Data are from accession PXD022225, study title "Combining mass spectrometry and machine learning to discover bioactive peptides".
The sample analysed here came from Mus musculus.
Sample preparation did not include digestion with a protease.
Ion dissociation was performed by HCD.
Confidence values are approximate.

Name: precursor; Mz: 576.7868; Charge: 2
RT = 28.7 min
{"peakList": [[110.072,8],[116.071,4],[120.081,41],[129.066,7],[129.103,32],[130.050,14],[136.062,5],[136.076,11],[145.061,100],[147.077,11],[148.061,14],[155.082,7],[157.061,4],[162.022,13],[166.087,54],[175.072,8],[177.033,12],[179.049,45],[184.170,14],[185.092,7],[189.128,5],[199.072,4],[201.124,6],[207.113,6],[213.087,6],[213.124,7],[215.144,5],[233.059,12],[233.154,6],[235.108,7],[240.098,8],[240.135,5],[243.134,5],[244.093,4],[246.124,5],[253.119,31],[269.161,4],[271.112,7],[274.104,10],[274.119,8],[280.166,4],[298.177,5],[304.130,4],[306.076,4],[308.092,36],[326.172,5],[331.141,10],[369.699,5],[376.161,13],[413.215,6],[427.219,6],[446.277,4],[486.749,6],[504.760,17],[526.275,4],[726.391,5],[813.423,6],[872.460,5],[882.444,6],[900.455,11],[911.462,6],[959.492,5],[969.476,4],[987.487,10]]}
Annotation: y1 = 166.087, y2 = 253.119, y9 = 911.462, y10++ = 504.760, b2 = 145.061, b6 = 526.275, b8 = 726.391, b9 = 813.423, b10 = 900.455, b11 = 987.487, y2-H2O = 235.108, b10-H2O = 882.444, b11-H2O = 969.476, a10 = 872.460, a11 = 959.492, int GA = 129.066, int SS-CO = 147.077, int GP = 155.082, int SS-H2O = 157.061, int SS = 175.072, int IS = 201.124, Imm-F = 120.081
Putative peptide: SGPGARISSSSF, 0.99
PTMs: none
Explained intensity: 47%
Source protein: Keratin, type II cytoskeletal 8 (Krt8, P11679)
Position in protein: 27-38
Protein's organism: Mus musculus
Precursor neutral mass: 1151.559 Da